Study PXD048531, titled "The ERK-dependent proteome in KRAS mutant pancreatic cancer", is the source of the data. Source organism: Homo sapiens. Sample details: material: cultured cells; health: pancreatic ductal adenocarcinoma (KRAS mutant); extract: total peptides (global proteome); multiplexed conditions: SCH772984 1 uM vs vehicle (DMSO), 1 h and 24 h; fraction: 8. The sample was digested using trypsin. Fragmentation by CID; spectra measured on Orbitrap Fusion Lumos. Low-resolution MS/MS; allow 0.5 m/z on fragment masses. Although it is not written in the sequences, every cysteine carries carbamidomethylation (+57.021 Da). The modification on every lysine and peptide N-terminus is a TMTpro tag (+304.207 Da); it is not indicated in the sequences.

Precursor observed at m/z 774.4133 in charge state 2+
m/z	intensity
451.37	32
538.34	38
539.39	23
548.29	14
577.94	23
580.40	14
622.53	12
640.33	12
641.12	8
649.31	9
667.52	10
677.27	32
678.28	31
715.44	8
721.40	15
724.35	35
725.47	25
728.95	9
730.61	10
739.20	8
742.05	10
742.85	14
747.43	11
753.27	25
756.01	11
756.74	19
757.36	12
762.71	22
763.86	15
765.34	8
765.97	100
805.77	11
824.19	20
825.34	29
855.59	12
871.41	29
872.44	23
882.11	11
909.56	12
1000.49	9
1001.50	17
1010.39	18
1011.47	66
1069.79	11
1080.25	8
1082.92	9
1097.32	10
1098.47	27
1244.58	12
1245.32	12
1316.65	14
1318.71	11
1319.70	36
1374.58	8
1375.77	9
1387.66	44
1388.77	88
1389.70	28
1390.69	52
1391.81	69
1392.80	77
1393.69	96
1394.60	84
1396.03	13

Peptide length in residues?
The peptide is 9 residues long.

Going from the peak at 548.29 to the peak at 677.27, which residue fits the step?
Here the gap is 128.98, a match for glutamate (E) with its residue mass of 129.04.

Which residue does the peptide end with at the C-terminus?
That is lysine (K).

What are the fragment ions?
y1 = 451.37, y2 = 538.34, b3 = 548.29, y3-H2O or a4 = 649.31, b4 = 677.27, y4 = 724.35, prec-H2O^2+ = 765.34, y5 = 871.41, y6 = 1000.49, b7 = 1010.39, b8 = 1097.32

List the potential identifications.
GGEEFGESK - 0.99

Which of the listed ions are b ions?
b3, b4, b7 and b8.